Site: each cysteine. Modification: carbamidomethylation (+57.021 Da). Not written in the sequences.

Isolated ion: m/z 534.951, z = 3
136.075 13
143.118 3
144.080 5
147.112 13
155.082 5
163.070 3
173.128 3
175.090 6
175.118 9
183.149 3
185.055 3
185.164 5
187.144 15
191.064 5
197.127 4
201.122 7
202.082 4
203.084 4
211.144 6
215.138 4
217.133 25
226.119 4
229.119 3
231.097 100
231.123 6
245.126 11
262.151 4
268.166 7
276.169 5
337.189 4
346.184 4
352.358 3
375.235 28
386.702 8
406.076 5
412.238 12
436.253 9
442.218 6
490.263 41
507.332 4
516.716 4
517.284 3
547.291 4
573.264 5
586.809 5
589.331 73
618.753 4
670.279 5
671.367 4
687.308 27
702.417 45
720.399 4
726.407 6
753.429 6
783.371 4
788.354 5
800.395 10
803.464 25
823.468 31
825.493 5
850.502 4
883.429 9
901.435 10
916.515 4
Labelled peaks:
175.118  y1 +R
262.151  y2 +S
375.235  y3 +I
490.263  y4 +D
589.331  y5 +V
702.417  y6 +I
803.464  y7 +T
202.082  b2 +SN
573.264  b5 +NKE
687.308  b6 +N
800.395  b7 +I
901.435  b8 +T
245.126  y2-NH3
185.055  b2-NH3
670.279  b6-NH3
783.371  b7-NH3
883.429  b8-H2O
442.218  b8-H2O²⁺
173.128  int(IS-CO)
187.144  int(IT-CO)
197.127  int(IT-H2O)
201.122  int(IS)
215.138  int(IT)
229.119  int(DI)
Peptide: SNNKENITIVDISR
Confidence: secure, 99%
Next best: none
Explained intensity: 50% | Source protein: Transmembrane protein 126A (TMEM126A, Q9H061) | Location: 6-19 | Species: Homo sapiens | Observed mass: 1601.831 Da

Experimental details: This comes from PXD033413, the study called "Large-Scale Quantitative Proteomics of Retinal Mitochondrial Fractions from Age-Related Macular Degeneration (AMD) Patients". This one is from Homo sapiens. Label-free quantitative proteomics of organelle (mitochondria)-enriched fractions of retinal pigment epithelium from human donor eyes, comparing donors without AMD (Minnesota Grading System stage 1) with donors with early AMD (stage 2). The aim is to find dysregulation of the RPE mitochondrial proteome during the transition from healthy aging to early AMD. Proteolytic enzyme: trypsin. MS/MS acquired on Orbitrap Fusion Lumos.